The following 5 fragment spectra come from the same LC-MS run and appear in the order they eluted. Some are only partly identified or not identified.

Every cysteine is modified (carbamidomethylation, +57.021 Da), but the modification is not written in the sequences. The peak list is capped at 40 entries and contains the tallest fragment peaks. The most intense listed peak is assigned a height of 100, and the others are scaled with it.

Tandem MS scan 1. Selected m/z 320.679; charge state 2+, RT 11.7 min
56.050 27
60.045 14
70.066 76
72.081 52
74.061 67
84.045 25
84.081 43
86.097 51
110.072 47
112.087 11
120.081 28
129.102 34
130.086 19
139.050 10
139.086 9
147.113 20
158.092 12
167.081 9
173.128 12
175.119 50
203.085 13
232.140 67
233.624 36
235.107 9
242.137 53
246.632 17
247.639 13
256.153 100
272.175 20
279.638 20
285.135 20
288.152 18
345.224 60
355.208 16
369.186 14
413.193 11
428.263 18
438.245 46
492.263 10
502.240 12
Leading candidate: unassigned
Observed mass: 639.343 Da

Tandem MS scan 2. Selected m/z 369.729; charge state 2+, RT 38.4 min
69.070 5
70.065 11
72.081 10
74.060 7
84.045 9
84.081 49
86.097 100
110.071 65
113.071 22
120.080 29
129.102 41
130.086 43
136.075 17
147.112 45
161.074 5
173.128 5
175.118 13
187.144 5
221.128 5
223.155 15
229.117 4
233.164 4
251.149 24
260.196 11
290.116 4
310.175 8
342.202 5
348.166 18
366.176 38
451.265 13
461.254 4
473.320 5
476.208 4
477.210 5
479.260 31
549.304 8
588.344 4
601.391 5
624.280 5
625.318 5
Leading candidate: no confident match
Observed mass: 737.443 Da

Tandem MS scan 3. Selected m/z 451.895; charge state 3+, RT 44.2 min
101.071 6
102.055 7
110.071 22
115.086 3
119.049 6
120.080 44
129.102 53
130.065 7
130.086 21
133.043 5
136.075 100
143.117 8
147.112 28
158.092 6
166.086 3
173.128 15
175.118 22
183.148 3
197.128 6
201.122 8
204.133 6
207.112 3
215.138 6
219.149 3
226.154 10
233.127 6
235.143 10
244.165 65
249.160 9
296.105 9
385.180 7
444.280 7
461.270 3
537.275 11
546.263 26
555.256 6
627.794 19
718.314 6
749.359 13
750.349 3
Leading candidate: no reliable match
Observed mass: 1352.663 Da

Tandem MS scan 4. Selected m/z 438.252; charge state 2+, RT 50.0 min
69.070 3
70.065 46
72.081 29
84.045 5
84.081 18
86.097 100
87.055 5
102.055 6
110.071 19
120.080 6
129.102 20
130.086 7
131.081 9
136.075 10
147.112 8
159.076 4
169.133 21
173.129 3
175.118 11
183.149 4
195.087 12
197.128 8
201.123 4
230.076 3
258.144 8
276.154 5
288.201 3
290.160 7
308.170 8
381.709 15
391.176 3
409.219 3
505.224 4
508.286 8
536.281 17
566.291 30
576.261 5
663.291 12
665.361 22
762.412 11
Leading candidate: IPVEYVR
Match confidence: 0.65
Observed mass: 874.489 Da
Identified fragments: 70.065 (imm. P) | 72.081 (imm. V) | 84.045 (imm. E-H2O) | 86.097 (imm. L/I) | 102.055 (imm. E) | 136.075 (imm. Y) | 169.133 (int PV-CO) | 175.118 (y1) | 183.149 (a2) | 197.128 (int PV) | 381.709 (y6 2+) | 566.291 (y4) | 665.361 (y5) | 762.412 (y6)

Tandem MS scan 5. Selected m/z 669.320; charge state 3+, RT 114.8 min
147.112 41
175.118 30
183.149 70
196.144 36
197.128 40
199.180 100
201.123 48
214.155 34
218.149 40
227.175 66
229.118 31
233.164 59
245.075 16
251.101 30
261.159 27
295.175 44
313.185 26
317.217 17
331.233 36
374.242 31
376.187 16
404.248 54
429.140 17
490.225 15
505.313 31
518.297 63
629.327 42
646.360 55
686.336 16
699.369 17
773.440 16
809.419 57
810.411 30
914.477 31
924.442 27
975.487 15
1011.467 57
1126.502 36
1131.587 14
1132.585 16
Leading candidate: unassigned
Observed mass: 2004.938 Da

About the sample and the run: Sampled organism(s): Mytilus edulis. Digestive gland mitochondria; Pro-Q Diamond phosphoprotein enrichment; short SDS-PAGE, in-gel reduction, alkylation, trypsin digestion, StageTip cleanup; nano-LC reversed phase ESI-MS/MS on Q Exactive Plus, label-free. Sample details: material: digestive gland mitochondria; extract: phosphoprotein enrichment; treatment: normoxic control. Cleaved with trypsin.